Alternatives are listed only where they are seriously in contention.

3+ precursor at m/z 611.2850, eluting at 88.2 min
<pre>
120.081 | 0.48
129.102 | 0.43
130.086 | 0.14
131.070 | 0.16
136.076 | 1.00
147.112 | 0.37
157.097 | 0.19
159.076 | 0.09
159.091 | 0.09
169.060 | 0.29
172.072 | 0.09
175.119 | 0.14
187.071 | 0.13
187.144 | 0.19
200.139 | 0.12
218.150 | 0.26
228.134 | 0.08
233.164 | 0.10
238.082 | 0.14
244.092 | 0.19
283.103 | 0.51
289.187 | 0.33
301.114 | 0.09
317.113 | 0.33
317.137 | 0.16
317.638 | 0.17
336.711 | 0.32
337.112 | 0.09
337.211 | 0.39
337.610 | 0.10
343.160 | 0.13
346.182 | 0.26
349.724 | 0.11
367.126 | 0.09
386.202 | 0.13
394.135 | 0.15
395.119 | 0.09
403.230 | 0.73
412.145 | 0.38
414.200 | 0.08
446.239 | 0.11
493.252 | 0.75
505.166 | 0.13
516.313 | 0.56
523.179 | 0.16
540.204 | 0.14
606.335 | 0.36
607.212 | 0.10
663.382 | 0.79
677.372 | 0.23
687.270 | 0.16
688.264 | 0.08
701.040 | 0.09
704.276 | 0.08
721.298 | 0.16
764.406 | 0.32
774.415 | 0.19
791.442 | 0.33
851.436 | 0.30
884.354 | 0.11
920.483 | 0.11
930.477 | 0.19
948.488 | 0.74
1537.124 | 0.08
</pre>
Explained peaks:
imm F: 120.081
imm Y: 136.076
y1: 175.119
internal PSSA: 343.160
y3: 346.182
y4: 493.252
y5: 606.335
y6: 677.372
b7-NH3: 704.276
b7: 721.298
y7: 764.406
y8: 851.436
y9-H2O: 930.477
y9: 948.488
Candidate sequences:
  LGM[Oxidation]GTNMYPSSALFGNR 50%
  LGMGTNM[Oxidation]YPSSALFGNR 45%
The doubt is over which residue is modified.
Precursor neutral mass: 1830.833 Da

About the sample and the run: The sample is from Marchantia polymorpha. The peptides come from proteins digested with trypsin. Spectra were acquired by HCD fragmentation; the instrument was Orbitrap Exploris 480.